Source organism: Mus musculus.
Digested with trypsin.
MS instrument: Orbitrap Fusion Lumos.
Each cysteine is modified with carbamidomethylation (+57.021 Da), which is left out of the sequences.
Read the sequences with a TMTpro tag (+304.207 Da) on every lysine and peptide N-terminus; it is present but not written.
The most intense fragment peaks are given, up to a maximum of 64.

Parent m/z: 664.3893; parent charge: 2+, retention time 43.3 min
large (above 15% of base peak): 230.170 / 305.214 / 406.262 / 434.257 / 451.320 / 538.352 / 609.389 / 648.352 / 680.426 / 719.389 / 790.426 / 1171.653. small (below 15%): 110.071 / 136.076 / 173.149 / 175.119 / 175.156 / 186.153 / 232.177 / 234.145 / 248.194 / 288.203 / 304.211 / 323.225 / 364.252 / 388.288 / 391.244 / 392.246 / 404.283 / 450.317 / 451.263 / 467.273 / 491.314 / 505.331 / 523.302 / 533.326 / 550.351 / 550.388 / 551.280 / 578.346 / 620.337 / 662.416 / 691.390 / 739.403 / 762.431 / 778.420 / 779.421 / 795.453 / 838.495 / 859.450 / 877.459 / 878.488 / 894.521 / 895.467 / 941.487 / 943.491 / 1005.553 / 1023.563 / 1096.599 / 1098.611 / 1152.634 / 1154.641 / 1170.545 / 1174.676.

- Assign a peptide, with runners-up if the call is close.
  1. EVDAASK - 0.99

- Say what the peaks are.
  305.214 intact tag, 406.262 a1, 434.257 b1, 451.320 y1, 505.331 a2, 533.326 b2, 538.352 y2, 609.389 y3, 648.352 b3, 662.416 y4-H2O, 680.426 y4, 691.390 a4, 719.389 b4, 762.431 a5, 778.420 y5-NH3, 790.426 b5, 795.453 y5, 859.450 b6-H2O, 877.459 b6, 894.521 y6